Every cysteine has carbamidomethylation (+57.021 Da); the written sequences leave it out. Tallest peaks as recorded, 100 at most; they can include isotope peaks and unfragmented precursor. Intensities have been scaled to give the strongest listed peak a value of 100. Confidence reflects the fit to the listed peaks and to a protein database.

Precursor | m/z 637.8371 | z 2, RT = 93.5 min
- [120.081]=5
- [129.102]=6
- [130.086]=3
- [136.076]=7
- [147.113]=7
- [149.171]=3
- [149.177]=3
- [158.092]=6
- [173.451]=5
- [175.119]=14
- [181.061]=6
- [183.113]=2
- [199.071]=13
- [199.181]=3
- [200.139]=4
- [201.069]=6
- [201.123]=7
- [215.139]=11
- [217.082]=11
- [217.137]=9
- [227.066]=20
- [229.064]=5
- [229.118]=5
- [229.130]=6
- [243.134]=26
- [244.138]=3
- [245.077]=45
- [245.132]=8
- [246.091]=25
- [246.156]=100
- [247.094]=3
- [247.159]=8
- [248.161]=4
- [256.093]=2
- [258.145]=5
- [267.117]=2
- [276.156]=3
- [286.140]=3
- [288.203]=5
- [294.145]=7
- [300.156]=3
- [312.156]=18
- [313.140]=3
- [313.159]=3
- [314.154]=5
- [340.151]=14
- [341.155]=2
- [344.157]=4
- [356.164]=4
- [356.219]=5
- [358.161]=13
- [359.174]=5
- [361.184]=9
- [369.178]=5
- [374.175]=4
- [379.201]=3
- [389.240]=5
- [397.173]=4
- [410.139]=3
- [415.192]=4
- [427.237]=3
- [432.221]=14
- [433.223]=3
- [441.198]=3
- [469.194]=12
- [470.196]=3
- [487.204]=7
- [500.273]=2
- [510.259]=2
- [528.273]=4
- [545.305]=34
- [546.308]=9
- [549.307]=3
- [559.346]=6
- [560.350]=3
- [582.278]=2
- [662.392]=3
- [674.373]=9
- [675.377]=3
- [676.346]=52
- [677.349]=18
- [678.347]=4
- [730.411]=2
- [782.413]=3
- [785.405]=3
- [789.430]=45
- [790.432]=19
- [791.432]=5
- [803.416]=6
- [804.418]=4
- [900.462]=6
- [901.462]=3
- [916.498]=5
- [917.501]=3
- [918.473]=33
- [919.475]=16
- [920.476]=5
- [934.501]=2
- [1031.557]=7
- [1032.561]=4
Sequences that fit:
* MNLLEN[Deamidated]GLLEK (90%)
PTMs: deamidation on N6
Calculated monoisotopic mass: 1273.6588 Da
Error: +0.7 ppm
Explained intensity: 12%
Backbone bonds with an ion: 8 of 10
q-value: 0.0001
Protein: ParB/Sulfiredoxin domain-containing protein (HMPREF0397_1791, D5RF06)
Residues: 1-11
Precursor neutral mass: 1273.660 Da
Order not shown by the fragments: M1-N2, G7-L8
Labelled peaks: [(246.091, "b2"), (674.373, "y6"), (147.113, "y1"), (803.416, "y7"), (129.102, "y1-18"), (559.346, "y5"), (916.498, "y8"), (359.174, "b3"), (389.240, "y3"), (258.145, "y2-18"), (229.064, "b2-17"), (804.418, "y7 13C"), (247.094, "b2 13C"), (276.156, "y2"), (130.086, "y1-17"), (917.501, "y8 13C"), (675.377, "y6 13C"), (785.405, "y7-18"), (560.350, "y5 13C")]

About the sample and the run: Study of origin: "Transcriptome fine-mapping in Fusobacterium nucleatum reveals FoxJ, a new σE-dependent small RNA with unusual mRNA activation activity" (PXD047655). Source species: Fusobacterium nucleatum subsp. nucleatum ATCC 23726. The sample: strain: ATCC 23726; material: cells; genome: NZ_CP028109.1. The peptides result from digestion with trypsin. Acquisition details: instrument Orbitrap Fusion, fragmentation HCD.